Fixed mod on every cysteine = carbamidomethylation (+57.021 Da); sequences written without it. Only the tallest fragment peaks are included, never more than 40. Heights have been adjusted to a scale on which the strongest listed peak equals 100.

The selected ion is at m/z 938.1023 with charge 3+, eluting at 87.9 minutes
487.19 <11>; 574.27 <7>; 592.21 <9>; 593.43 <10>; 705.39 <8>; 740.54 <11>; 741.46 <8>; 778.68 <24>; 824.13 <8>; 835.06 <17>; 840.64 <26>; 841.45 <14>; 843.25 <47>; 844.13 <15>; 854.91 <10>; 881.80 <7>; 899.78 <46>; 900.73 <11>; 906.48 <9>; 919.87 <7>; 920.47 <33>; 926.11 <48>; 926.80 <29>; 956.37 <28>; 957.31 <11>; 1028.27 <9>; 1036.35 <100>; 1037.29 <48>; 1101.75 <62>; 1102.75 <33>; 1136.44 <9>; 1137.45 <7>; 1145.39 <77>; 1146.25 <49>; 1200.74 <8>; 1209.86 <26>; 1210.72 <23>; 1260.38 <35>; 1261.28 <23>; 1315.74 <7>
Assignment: EYTESMCLLENELEAQ(deam)LGEFHLR (40%); alternatively EYTESMCLLEN(deam)ELEAQLGEFHLR (35%); alternatively EYTESMCLLENELEAQLGEFHLR via the M+1 peak (5%); alternatively other (20%)
Protein's organism: Mus musculus
Measured neutral mass: 2811.285 Da
Peak annotations, assuming the first: 1200.74 y(10), 843.25 y(14)++, 899.78 y(15)++ +L, 956.37 y(16)++ +L, 1036.35 y(17)++ +C, 1101.75 y(18)++ +M, 1145.39 y(19)++ +S, 1260.38 y(21)++ +TE, 592.21 b(5)-H2O, 1028.27 b(17)++ or y(17)-NH3++

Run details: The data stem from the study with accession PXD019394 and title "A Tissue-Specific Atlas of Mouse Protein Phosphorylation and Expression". Derived from Mus musculus. Sample details: run type: fraction series; material: brain; extract: whole proteome, in-gel tryptic digest; fraction: 4. Proteins were cut into peptides with trypsin. The instrument in this experiment was LTQ Orbitrap; ions were fragmented by CID. Expect fragment mass errors of up to 0.5 m/z.